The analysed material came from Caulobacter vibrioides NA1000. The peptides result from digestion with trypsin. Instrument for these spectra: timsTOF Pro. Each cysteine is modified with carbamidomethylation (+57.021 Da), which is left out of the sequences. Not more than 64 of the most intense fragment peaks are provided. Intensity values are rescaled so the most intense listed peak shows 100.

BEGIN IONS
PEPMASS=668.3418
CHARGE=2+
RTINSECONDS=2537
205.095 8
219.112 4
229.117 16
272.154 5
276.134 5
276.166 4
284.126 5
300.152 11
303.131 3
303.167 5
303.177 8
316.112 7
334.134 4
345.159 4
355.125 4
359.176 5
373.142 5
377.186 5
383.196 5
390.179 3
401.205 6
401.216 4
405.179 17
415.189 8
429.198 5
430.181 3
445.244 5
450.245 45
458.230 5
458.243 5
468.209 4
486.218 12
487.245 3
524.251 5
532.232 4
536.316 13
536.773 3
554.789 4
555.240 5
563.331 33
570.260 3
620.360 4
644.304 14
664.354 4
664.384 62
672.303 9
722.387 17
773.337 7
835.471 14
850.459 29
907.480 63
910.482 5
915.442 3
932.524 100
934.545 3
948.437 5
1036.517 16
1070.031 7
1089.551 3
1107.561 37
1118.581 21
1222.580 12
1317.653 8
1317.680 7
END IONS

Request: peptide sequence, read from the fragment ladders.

The neutral mass calculated from the precursor m/z 668.3418 and charge 2+ is 1334.669 Da.

The y series is read from the C-terminus and starts from water plus a proton (19.018):
y ion 303.177: +284.159 = tentatively Q + R, order unknown
y ion 450.245: +147.068 = F
y ion 563.331: +113.086 = L/I
y ion 664.384: +101.053 = T
y ion 850.459: +186.075 = W
y ion 907.480: +57.021 = G
y ion 1036.517: +129.037 = E
y ion 1107.561: +71.044 = A
y ion 1222.580: +115.019 = D
Step from the last y ion to MH+: 113.10 = L/I

b series from the N-terminal end, starting value H+ (1.007):
b2 229.117: +228.110 = tentatively D + L/I, or E + V, or M + P, order unknown
b3 300.152: +71.035 = A
b4 429.198: +129.046 = E
b5 486.218: +57.020 = G
b6 672.303: +186.085 = W
b7 773.337: +101.034 = T

Reading, N- to C-terminus: LDAEGWTLF[284.159] (unresolved stretches are given as masses). L = Leu or Ile.

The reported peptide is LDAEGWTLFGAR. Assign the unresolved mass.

- GAR: calculated 284.160, observed 284.159
The peptide's calculated mass is 1334.662 Da.

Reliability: 0.99
Fragment matches: b2+ (229.117), b3+ (300.152), y3+ (303.177), int(DAE) (316.112), a4+ (401.205), int(WTL) (401.216), b4+ (429.198), y8-H2O++ (445.244), y4+ (450.245), int(GWTL) (458.243), b5-H2O+ (468.209), b5+ (486.218), y5+ (563.331), a6+ (644.304), y6+ (664.384), b6+ (672.303), b7+ (773.337), y7+ (850.459), y8+ (907.480), y9+ (1036.517), y10-H2O+ (1089.551), y10+ (1107.561), y11+ (1222.580)
Probably mixed in: AFGEPLGEFLTR, charge 2, m/z 668.85; its peaks: b2+ (219.112), b3+ (276.134), y2+ (276.166), b4+ (405.179), y4+ (536.316), y6+ (722.387), y7+ (835.471), y8+ (932.524), y10+ (1118.581)